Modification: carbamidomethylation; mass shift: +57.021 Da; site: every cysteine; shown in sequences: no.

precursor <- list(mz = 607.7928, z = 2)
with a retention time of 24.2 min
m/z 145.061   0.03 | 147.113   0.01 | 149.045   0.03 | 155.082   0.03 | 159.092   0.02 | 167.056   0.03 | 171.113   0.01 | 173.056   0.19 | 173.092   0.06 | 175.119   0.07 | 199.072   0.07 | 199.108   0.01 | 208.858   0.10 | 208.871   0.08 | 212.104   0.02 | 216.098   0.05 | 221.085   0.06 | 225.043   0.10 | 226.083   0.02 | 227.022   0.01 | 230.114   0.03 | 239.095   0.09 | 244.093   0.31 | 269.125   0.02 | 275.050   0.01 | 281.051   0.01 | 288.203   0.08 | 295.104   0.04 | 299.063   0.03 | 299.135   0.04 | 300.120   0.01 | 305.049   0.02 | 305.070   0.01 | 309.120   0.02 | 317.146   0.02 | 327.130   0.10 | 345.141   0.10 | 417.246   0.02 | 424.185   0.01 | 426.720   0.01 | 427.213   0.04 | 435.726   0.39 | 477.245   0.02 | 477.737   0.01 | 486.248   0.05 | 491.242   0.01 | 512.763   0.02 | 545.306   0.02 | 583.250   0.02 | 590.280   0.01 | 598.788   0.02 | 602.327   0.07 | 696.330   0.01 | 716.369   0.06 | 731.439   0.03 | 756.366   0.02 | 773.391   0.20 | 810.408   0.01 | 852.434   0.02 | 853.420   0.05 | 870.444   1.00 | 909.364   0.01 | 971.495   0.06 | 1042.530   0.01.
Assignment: DGATPGNGQELR - 99%
Formula: C48H79N17O20; Calculated monoisotopic mass: 1213.5687 Da; Precursor mass error: +1.9 ppm; Matched intensity: 79%; Bonds covered: 10 of 11; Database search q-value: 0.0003; Source protein: G-protein coupled receptor 37-like 1 (Gpr37l1, Q99JG2); Location: 92-103; Protein's organism: Mus musculus; Measured neutral mass: 1213.571 Da; Residues whose order the peaks leave open: D1-G2
Fragment assignments:
a2: 145.061
internal-PG: 155.082
internal-TP-CO: 171.113
b2: 173.056
internal-AT: 173.092
y1: 175.119
internal-TP: 199.108
internal-GAT-H2O: 212.104
a3: 216.098
b3-H2O: 226.083
internal-GAT: 230.114
b3: 244.093
internal-PGN: 269.125
y2: 288.203
a4: 317.146
b4-H2O: 327.130
b4: 345.141
y3: 417.246
b5-H2O: 424.185
y8-H2O(2+): 426.720
y8-NH3(2+): 427.213
y8(2+): 435.726
y9-H2O(2+): 477.245
y9-NH3(2+): 477.737
y9(2+): 486.248
y10-H2O(2+): 512.763
y4: 545.306
internal-PGNGQE: 583.250
precursor-H2O(2+): 598.788
y5: 602.327
y6: 716.369
y7-NH3: 756.366
y7: 773.391
y8-H2O: 852.434
y8-NH3: 853.420
y8: 870.444
b10-H2O: 909.364
y9: 971.495
y10: 1042.530

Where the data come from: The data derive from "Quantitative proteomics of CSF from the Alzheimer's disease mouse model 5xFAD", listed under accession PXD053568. Organism: Mus musculus. Recorded for this sample: material: cerebrospinal fluid. Protease for the digest: trypsin. Peptides were fragmented with HCD and the spectra were recorded on Q Exactive HF.